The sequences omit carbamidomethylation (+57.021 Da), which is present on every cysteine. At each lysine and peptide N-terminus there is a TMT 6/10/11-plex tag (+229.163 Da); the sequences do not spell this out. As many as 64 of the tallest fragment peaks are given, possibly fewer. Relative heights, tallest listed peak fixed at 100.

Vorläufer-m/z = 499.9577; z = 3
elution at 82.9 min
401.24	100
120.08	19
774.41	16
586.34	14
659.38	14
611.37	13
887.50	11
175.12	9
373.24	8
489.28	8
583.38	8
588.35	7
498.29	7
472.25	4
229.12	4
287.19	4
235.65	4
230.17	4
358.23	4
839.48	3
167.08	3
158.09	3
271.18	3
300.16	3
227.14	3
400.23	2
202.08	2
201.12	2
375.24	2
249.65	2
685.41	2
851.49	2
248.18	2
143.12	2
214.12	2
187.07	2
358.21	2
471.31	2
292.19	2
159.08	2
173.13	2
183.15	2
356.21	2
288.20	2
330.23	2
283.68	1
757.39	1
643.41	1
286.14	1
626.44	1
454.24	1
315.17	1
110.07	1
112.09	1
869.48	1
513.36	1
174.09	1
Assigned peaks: 175.12 -> y1; 288.20 -> y2; 375.24 -> y3; 489.28 -> y4; 588.35 -> y5; 659.38 -> y6; 774.41 -> y7; 887.50 -> y8; 287.19 -> b1; 401.24 -> b2; 498.29 -> b3; 611.37 -> b4; 839.48 -> b6; 158.09 -> y1-NH3; 271.18 -> y2-NH3; 358.21 -> y3-NH3; 472.25 -> y4-NH3; 757.39 -> y7-NH3; 869.48 -> y8-H2O; 373.24 -> a2; 583.38 -> a4; 159.08 -> int DA-CO; 173.13 -> int SL-CO; 174.09 -> int NS-CO; 187.07 -> int DA; 201.12 -> int SL; 202.08 -> int NS; 214.12 -> int VN; 229.12 -> int LD; 286.14 -> int DAV; 300.16 -> int LDA; 315.17 -> int NSL; 112.09 -> immonium R-NH3; 230.17 -> cleaved tag
Candidates:
1. GNPLLDAVNSLR (confidence 99%)
Calculated mass: 1496.8514 Da | Precursor error: -0.1 ppm | Matched intensity: 77% | Backbone bonds with an ion: 11 of 11 | Protein match: Glycogen [starch] synthase (Glys, Q9VFC8) | Neutral mass: 1496.851 Da | Stretches of unproven order: none

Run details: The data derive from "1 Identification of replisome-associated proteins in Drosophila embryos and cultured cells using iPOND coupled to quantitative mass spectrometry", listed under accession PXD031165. The biological material was derived from Drosophila melanogaster. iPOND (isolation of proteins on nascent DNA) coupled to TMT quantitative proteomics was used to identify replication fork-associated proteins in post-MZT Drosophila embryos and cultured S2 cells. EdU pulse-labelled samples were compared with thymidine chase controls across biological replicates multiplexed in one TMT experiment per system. Sample conditions: extract: iPOND streptavidin pull-down of EdU-labelled nascent chromatin; multiplexed conditions: EdU pulse and thymidine chase replicates. Protein cleavage by trypsin. Peptides were fragmented with HCD.